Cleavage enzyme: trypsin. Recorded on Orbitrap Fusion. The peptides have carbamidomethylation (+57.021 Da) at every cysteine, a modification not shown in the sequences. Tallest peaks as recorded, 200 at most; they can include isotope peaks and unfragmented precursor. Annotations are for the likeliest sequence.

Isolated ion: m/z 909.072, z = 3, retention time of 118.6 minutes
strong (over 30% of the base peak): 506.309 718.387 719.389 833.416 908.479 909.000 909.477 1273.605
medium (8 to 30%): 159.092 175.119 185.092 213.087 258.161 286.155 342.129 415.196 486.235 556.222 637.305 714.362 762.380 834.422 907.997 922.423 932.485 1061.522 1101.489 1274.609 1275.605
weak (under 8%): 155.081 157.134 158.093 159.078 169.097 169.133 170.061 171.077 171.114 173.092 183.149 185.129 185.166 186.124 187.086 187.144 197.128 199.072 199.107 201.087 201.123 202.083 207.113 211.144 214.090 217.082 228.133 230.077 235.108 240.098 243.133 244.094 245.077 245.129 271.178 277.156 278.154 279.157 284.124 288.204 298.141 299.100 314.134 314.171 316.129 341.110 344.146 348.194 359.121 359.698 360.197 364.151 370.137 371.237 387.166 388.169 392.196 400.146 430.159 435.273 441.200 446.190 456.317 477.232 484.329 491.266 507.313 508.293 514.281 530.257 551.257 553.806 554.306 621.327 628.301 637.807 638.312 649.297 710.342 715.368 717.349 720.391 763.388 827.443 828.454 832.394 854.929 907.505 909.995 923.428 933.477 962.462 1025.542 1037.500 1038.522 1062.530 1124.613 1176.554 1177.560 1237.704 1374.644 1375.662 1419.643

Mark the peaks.
175.119 [y1 +R]; 288.204 [y2 +I]; 435.273 [y3 +F]; 506.309 [y4 +A]; 718.387 [y6 +PD]; 359.698 [y6^2]; 932.485 [y8 +VD]; 1061.522 [y9 +E]; 1176.554 [y10 +D]; 1273.605 [y11 +P]; 637.305 [y11^2]; 1374.644 [y12 +T]; 286.155 [b2 +VW]; 415.196 [b3 +E]; 486.235 [b4 +A]; 649.297 [b5 +Y]; 762.380 [b6 +L]; 833.416 [b7 +A]; 962.462 [b8 +E]; 158.093 [y1-NH3]; 271.178 [y2-NH3]; 628.301 [y11-H2O^2]; 258.161 [a2]; 157.134 [internal-LA-CO]; 171.114 [internal-TP-CO]; 173.092 [internal-EA-CO]; 185.092 [internal-PD-CO]; 185.129 [internal-LA]; 199.107 [internal-TP]; 201.087 [internal-EA]; 202.083 [internal-ND-CO]; 207.113 [internal-AY-CO]; 213.087 [internal-PD]; 217.082 [internal-DE-CO]; 230.077 [internal-ND]; 235.108 [internal-AY]; 244.094 [internal-EN]; 245.077 [internal-DE]; 277.156 [internal-YL]; 284.124 [internal-PDA]; 314.134 [internal-TPD]; 314.171 [internal-LAE]; 316.129 [internal-WE]; 341.110 [internal-END-H2O]; 342.129 [internal-PDE]; 344.146 [internal-DEV]; 348.194 [internal-AYL]; 359.121 [internal-END]; 364.151 [internal-EAY]; 387.166 [internal-WEA]; 430.159 [internal-AEND]; 441.200 [internal-PDEV]; 477.232 [internal-EAYL]; 556.222 [internal-PDEVD]; 159.092 [W immonium]; 214.090 [internal-PD+i]; 360.197 [y6^2+i]; 388.169 [internal-WEA+i]; 507.313 [y4+i]; 637.807 [y11^2+i]; 638.312 [y11^2+2i]; 719.389 [y6+i]; 720.391 [y6+2i]; 763.388 [b6+i]; 834.422 [b7+i]; 1062.530 [y9+i]; 1177.560 [y10+i]; 1274.609 [y11+i]; 1275.605 [y11+2i]

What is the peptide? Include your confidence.
- VWEAYLAENDCTPDEVDPDAFIR - very high
Probable co-eluting peptide: TLRPMDLPTVINSVMK/2 at m/z 908.00, with 278.154 [y2]; 371.237 [b3]; 714.362 [b6]; 827.443 [b7]; 1025.542 [b9]; 1124.613 [b10]; 1237.704 [b11]